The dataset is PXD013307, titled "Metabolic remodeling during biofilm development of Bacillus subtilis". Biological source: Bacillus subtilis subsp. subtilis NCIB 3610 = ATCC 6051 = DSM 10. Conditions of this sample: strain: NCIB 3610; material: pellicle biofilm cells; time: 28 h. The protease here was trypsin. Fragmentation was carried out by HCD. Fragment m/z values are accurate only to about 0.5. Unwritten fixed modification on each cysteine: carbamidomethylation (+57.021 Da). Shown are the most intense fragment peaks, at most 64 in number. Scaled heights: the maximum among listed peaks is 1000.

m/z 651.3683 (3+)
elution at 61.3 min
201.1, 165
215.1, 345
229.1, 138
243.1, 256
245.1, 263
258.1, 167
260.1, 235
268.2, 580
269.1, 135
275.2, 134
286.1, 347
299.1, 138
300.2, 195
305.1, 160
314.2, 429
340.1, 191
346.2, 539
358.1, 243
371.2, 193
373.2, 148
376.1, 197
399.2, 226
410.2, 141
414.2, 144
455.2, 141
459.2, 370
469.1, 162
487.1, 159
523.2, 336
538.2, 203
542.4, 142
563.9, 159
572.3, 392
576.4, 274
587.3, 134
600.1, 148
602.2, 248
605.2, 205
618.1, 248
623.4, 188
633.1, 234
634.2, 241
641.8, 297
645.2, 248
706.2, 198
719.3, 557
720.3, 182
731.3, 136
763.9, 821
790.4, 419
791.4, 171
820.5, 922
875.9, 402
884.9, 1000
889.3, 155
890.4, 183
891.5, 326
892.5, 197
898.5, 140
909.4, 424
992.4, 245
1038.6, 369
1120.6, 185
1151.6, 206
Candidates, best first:
  ALEIDEMLKGHLTQLLK [good]
Molecular formula: C87H150N22O26S | Calculated mass: 1951.0812 Da | Precursor mass error: +0.9 ppm | Bonds covered: 9 of 16 | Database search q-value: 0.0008 | Protein match: Leucyl aminopeptidase (pepA, A0AC62A029) | Measured neutral mass: 1951.083 Da | Residues whose order the peaks leave open: A1-L2, I4-D5, M7-K9, G10-H11, T13-Q14, L16-K17
Explained peaks:
201.1, 165 n/a
215.1, 345 n/a
229.1, 138 n/a
243.1, 256 y2-NH3
245.1, 263 n/a
258.1, 167 n/a
260.1, 235 y2
268.2, 580 n/a
269.1, 135 n/a
275.2, 134 n/a
286.1, 347 a3
299.1, 138 n/a
300.2, 195 n/a
305.1, 160 n/a
314.2, 429 b3
340.1, 191 n/a
346.2, 539 n/a
358.1, 243 y6++
371.2, 193 n/a
373.2, 148 y3
376.1, 197 n/a
399.2, 226 a4
410.2, 141 n/a
414.2, 144 n/a
455.2, 141 y8++
459.2, 370 n/a
469.1, 162 n/a
487.1, 159 n/a
523.2, 336 n/a
538.2, 203 n/a
542.4, 142 n/a
563.9, 159 n/a
572.3, 392 n/a
576.4, 274 n/a
587.3, 134 n/a
600.1, 148 n/a
602.2, 248 y5
605.2, 205 n/a
618.1, 248 n/a
623.4, 188 n/a
633.1, 234 n/a
634.2, 241 n/a
641.8, 297 y11++
645.2, 248 n/a
706.2, 198 y12++
719.3, 557 n/a
720.3, 182 n/a
731.3, 136 n/a
763.9, 821 n/a
790.4, 419 b14++
791.4, 171 n/a
820.5, 922 n/a
875.9, 402 n/a
884.9, 1000 y15++
889.3, 155 n/a
890.4, 183 n/a
891.5, 326 n/a
892.5, 197 n/a
898.5, 140 n/a
909.4, 424 y8
992.4, 245 n/a
1038.6, 369 n/a
1120.6, 185 n/a
1151.6, 206 n/a